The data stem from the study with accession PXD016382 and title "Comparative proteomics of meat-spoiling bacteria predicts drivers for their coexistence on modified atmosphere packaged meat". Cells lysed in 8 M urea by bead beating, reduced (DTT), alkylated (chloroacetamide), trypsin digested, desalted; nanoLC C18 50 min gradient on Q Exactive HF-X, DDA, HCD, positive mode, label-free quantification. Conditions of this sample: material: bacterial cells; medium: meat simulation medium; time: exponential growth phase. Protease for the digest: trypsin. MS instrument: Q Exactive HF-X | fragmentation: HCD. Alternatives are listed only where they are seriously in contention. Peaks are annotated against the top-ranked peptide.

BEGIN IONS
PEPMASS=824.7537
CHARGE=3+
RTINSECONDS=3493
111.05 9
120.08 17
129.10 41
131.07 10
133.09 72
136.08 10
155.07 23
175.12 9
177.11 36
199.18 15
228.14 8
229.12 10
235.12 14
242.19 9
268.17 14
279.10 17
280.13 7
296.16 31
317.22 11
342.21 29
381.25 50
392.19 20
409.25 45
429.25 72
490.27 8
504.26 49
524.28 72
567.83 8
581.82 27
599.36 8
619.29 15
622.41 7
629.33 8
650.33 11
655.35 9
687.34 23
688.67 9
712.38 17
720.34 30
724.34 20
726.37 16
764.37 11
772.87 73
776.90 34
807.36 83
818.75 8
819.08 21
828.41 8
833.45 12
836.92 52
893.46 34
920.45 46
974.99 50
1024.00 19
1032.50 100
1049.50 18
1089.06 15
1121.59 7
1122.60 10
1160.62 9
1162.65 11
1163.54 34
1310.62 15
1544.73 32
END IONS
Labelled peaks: y1 175.12 | y4 504.26 | y5 619.29 | y6 720.34 | y7 807.36 | y8 920.45 | y9 1049.50 | y10 1163.54 | y11 1310.62 | y12²⁺ 724.34 | y13 1544.73 | y13²⁺ 772.87 | y14²⁺ 836.92 | y15²⁺ 893.46 | y16²⁺ 974.99 | y17²⁺ 1032.50 | y18²⁺ 1089.06 | y18³⁺ 726.37 | b3 296.16 | b4 409.25 | b5 524.28 | b6 687.34 | b10 1162.65 | b10²⁺ 581.82 | b11²⁺ 655.35 | b12²⁺ 712.38 | b13²⁺ 776.90 | b14²⁺ 833.45 | y14-NH3²⁺ 828.41 | y17-NH3²⁺ 1024.00 | a3 268.17 | a4 381.25 | precursor-H2O³⁺ 818.75 | precursor-NH3³⁺ 819.08 | internal ID 229.12 | internal PH 235.12 | internal LK 242.19 | internal DY 279.10 | internal LID 342.21 | internal IDY 392.19 | imm(F) 120.08 | imm(Y) 136.08
Proposed sequence: (-17.03)-QALIDYLKPHFNELSTDSQNR
Probability correct: 99%
Modifications: cyclisation to pyroglutamate on the N-terminus
Chemical formula: C109H166N30O36
Mass error: +12.6 ppm
Share of listed intensity explained: 75%
Cleavages seen: 16 of 20
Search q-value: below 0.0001
Organism: Leuconostoc gasicomitatum
Residues the ladder does not order: Q1-L3, S18-N20